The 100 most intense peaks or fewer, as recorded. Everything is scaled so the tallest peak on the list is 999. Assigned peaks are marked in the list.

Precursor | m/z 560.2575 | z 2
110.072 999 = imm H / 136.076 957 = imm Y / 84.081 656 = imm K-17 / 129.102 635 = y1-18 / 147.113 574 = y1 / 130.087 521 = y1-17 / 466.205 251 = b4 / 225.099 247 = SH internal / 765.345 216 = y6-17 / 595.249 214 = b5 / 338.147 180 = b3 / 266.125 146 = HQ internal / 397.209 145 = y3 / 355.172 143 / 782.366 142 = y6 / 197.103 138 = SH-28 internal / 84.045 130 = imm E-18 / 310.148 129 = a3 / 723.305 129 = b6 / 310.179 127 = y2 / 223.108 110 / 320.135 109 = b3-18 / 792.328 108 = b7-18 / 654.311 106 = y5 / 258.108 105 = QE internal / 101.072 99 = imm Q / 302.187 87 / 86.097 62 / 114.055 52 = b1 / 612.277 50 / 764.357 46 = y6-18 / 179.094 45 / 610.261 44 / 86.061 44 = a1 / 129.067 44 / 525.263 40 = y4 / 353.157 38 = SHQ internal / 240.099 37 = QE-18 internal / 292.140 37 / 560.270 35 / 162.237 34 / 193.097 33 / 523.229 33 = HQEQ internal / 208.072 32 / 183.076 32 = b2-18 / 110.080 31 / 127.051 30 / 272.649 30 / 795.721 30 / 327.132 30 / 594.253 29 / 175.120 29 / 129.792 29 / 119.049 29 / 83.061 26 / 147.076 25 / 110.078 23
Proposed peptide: [+42.0106]-ASHQEQSYK
Confidence: 99%
Backbone bonds with an ion: 7 of 8
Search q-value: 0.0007
Order not shown by the fragments: S2-H3

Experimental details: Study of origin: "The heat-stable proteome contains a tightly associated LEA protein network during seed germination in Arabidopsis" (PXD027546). The sample comes from Arabidopsis thaliana. The study follows Arabidopsis seed germination over 72 hours, from dry seed through 24, 36, 48, 60 and 72 hours after imbibition. It focuses on the heat-stable proteome, including late embryogenesis abundant proteins, alongside primary metabolites. Three biological replicates per time point were used for proteomics. The sample: strain: Col-0; genotype: wild type; extract: heat-stable protein fraction. Digested with trypsin. Measured on Q Exactive HF (HCD).